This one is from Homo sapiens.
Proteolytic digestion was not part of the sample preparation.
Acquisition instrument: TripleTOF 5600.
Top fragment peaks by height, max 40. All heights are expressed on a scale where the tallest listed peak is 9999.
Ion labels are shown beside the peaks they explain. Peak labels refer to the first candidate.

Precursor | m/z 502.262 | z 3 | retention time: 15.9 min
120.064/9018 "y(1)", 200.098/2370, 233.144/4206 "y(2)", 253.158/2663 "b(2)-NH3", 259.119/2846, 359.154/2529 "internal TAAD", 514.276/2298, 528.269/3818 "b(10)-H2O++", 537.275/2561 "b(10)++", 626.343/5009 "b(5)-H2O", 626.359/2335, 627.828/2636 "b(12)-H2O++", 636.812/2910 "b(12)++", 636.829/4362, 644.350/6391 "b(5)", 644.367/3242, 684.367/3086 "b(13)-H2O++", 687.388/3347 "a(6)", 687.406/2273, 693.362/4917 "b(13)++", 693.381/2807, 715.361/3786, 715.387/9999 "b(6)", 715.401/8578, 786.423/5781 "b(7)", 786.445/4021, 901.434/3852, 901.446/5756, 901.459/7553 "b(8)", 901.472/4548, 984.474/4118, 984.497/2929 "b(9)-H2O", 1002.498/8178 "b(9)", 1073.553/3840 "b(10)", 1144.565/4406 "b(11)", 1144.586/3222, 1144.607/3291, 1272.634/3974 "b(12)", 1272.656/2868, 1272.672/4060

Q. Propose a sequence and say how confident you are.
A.
1. LRSWTAADTAAQIT: 99%

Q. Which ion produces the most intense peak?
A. The ion observed at m/z 715.387 is b(6). It represents the first 6 residues (LRSWTA), charge 1+.